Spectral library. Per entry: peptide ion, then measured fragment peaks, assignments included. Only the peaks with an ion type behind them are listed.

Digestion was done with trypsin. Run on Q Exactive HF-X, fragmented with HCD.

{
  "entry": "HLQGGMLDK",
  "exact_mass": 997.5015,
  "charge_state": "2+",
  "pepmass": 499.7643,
  "Mz": [861.4613, 852.4158, 748.3760, 737.3877, 731.3480, 730.3648, 624.2995, 620.3157, 563.2988, 361.2024, 262.1432, 251.1532, 223.1583, 147.1146, 130.0882, 129.1040, 110.0730, 104.0546, 101.0725],
  "y": [29, 13, 25, 11, 25, 10, 24, 16, 10, 21, 36, 59, 56, 58, 40, 92, 98, 100, 18],
  "ion": ["y8", "b8", "y7", "b7", "y7-NH3", "y7-H2O", "b6", "y6", "y5", "b3-H2O", "y2", "b2", "a2", "y1", "y1-NH3", "y1-H2O", "immonium H", "immonium M", "immonium Q"]
}
Conf.: 0.99

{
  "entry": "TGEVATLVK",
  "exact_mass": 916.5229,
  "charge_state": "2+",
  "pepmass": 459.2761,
  "Mz": [816.4918, 759.4702, 630.4267, 531.3568, 385.2490, 359.2698, 288.1226, 286.1805, 270.1122, 268.1683, 246.1841, 159.0786, 147.1147, 141.0677, 131.0833, 130.0883, 129.1040, 102.0567],
  "y": [48, 36, 66, 66, 15, 15, 54, 12, 11, 13, 24, 100, 37, 11, 44, 20, 62, 28],
  "ion": ["y8", "y7", "y6", "y5", "internal-VATL", "y3", "b3", "internal-ATL", "b3-H2O", "internal-ATL-H2O", "y2", "b2", "y1", "b2-H2O", "a2", "y1-NH3", "y1-H2O", "immonium E"]
}
Conf.: 0.99

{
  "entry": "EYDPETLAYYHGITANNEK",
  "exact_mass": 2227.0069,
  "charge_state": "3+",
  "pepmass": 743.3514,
  "Mz": [1380.6758, 1309.6331, 1146.5747, 983.5001, 968.4716, 910.9559, 862.4285, 853.4184, 846.4418, 797.9059, 747.3818, 690.8392, 676.3350, 675.3447, 655.3205, 607.6400, 575.2858, 573.7872, 512.2807, 504.2481, 492.2545, 443.1846, 390.1344, 328.1544, 310.1433, 293.1142, 279.1006, 275.1057, 265.1210, 258.1482, 231.1001, 227.1054, 213.0896, 199.1102, 185.0943, 147.1146, 136.0774, 130.0880, 129.1039, 110.0729, 102.0566],
  "y": [15, 20, 26, 37, 29, 90, 29, 13, 61, 69, 38, 54, 35, 9, 28, 66, 14, 15, 12, 11, 32, 9, 35, 35, 26, 15, 9, 79, 100, 10, 10, 57, 14, 28, 14, 24, 49, 10, 29, 23, 18],
  "ion": ["y12", "y11", "y10", "y9", "y17++", "y16++", "y15++", "y15-H2O++", "y8", "y14++", "y13++", "y12++", "y6", "internal-PETLAY", "y11++", "y16+++", "y5", "y10++", "internal-PETLA", "y4", "y9++", "internal-DPET", "b3-H2O", "internal-PET", "internal-PET-H2O", "b2", "internal-YD", "b2-H2O", "a2", "y2-H2O", "internal-ET", "internal-PE", "internal-DP", "internal-PE-CO", "internal-DP-CO", "y1", "immonium Y", "y1-NH3", "y1-H2O", "immonium H", "a1"]
}
Conf.: 0.99

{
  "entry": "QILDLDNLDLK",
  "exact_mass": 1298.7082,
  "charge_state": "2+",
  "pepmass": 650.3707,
  "Mz": [1135.6160, 1058.5853, 1022.5268, 945.5000, 830.4711, 794.4178, 717.3865, 680.3698, 641.3640, 602.3564, 488.3137, 458.1906, 453.2399, 452.2552, 375.2283, 355.2358, 343.1680, 338.2104, 337.2274, 260.1999, 242.1882, 242.1527, 229.1210, 228.1366, 225.1257, 224.1420, 214.1576, 201.1258, 147.1147, 130.0879, 129.1039, 101.0726],
  "y": [5, 79, 27, 64, 44, 5, 42, 7, 69, 28, 8, 9, 21, 13, 19, 5, 7, 14, 11, 49, 6, 31, 31, 7, 9, 26, 100, 16, 26, 11, 20, 13],
  "ion": ["b10-H2O", "y9", "b9-H2O", "y8", "y7", "b7-H2O", "y6", "b6-H2O", "prec-H2O++", "y5", "y4", "internal-DLDN", "b4-NH3", "b4-H2O", "y3", "b3", "internal-LDN", "b3-NH3", "b3-H2O", "y2", "y2-H2O", "b2", "internal-LD", "internal-NL", "b2-NH3", "b2-H2O", "a2", "internal-LD-CO", "y1", "y1-NH3", "y1-H2O", "a1"]
}
Conf.: 0.99

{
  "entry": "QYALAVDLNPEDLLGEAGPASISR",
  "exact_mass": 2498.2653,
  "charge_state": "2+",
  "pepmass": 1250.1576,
  "Mz": [1953.0292, 1853.9559, 1738.9209, 1625.8341, 1511.7900, 1285.6891, 1241.6517, 1241.1571, 1170.6605, 1057.5778, 988.5208, 971.5005, 970.5128, 944.4905, 887.4688, 874.4781, 857.4581, 856.4737, 761.3917, 758.4247, 743.3809, 687.3868, 646.3643, 630.3617, 629.3383, 618.3691, 547.2940, 530.2670, 529.2834, 519.3002, 476.2563, 462.2743, 459.2295, 458.2455, 419.2331, 399.2284, 375.2397, 363.1704, 355.2403, 348.1962, 346.1425, 345.1604, 292.1327, 264.1371, 262.1543, 256.1686, 235.1104, 201.1257, 185.1306, 175.1212],
  "y": [7, 21, 12, 34, 100, 11, 34, 14, 20, 24, 15, 13, 6, 60, 11, 12, 7, 5, 18, 40, 15, 48, 18, 24, 20, 6, 31, 59, 8, 9, 21, 16, 41, 10, 12, 9, 9, 54, 5, 10, 12, 9, 28, 13, 22, 6, 6, 5, 6, 11],
  "ion": ["y19", "y18", "y17", "y16", "y15", "y13", "prec-NH3++", "prec-H2O++", "y12", "y11", "b9", "b9-NH3", "b9-H2O", "y10", "y9", "b8", "b8-NH3", "b8-H2O", "b7", "y8", "b7-H2O", "y7", "b6", "y6", "b6-NH3", "a6", "b5", "b5-NH3", "b5-H2O", "a5", "b4", "y4", "b4-NH3", "b4-H2O", "internal-YALA", "internal-LAVD", "y3", "b3", "internal-ALAV", "internal-YAL", "b3-NH3", "b3-H2O", "b2", "a2", "y2", "internal-ALA", "internal-YA", "internal-SI", "internal-AL", "y1"]
}
Conf.: 0.99